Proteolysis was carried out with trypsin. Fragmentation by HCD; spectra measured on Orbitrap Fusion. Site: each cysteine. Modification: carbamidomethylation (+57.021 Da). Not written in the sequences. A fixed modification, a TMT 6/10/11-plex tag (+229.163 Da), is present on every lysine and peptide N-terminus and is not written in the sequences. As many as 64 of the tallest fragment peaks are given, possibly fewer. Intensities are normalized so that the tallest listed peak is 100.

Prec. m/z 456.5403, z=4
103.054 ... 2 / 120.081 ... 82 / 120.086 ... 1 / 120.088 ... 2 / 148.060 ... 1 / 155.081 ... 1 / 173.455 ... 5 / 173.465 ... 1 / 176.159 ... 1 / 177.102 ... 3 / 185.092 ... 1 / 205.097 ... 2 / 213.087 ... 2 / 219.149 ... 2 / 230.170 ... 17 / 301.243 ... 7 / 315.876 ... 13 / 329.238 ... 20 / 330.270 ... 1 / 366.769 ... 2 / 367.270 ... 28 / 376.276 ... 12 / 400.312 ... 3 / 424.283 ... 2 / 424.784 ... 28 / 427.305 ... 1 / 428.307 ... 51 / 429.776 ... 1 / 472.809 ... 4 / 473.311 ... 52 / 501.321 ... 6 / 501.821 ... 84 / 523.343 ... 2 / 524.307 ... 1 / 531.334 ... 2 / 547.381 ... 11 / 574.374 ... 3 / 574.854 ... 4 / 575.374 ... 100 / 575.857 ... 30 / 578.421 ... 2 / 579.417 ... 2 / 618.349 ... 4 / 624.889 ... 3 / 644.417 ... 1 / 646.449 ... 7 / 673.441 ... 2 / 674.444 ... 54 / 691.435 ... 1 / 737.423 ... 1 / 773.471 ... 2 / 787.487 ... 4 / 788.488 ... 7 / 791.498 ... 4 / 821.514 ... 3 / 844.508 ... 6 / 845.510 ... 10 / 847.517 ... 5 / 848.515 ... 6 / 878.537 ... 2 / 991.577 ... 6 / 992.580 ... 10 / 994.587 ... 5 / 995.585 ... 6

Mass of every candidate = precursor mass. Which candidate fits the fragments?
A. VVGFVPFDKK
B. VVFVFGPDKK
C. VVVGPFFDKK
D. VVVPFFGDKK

Selected: B, VVFVFGPDKK. b and y ions matched in the spectrum: 5 for A, 13 for B, 5 for C and 5 for D.

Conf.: very high, 99%
Assignments: 376.276 [y1 +K] | 367.270 [y2++ +K] | 424.784 [y3++ +D] | 473.311 [y4++ +P] | 315.876 [y4+++] | 501.821 [y5++ +G] | 624.889 [y7++ +VF] | 329.238 [b1 +V] | 428.307 [b2 +V] | 575.374 [b3 +F] | 674.444 [b4 +V] | 821.514 [b5 +F] | 878.537 [b6 +G] | 301.243 [a1] | 400.312 [a2] | 547.381 [a3] | 646.449 [a4] | 155.081 [int. GP] | 177.102 [int. FG-CO] | 185.092 [int. PD-CO] | 205.097 [int. FG] | 213.087 [int. PD] | 120.081 [immonium F] | 230.170 [intact tag]